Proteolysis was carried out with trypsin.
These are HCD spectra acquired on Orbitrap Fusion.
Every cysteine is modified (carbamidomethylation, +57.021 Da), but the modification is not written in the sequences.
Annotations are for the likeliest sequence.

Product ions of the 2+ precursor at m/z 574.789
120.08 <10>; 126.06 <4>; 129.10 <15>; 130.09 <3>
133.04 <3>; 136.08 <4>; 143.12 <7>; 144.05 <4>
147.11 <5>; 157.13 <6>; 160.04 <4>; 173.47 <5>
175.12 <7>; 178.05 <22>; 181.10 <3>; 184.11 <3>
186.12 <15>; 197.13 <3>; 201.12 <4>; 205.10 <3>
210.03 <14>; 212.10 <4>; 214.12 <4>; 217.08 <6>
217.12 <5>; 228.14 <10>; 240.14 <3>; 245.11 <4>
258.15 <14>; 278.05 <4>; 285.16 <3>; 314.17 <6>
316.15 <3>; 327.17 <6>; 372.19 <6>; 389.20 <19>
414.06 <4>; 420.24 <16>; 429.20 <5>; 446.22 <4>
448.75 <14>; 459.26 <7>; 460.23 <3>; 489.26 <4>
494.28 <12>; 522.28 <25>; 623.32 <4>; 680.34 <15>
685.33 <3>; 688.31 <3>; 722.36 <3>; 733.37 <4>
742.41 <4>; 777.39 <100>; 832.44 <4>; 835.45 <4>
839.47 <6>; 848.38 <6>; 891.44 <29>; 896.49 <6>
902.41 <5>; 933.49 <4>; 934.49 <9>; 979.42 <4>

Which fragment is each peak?
y1 +R at 175.12, y4 +GYV at 494.28, y5 +E at 623.32, y6 +G at 680.34, y7 +P at 777.39, y7(2+) at 389.20, y8 +N at 891.44, y8(2+) at 446.22, b3 +SGI at 258.15, b4 +N at 372.19, b3-18 at 240.14, GIN internal at 285.16, imm Y at 136.08

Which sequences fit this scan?
SGINPGEGYVR
Chance of being right: 0.99
Runners-up: none in contention

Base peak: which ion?
m/z 777.39: y7, the last 7 residues (PGEGYVR), charge 1+.

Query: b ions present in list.
b3 and b4.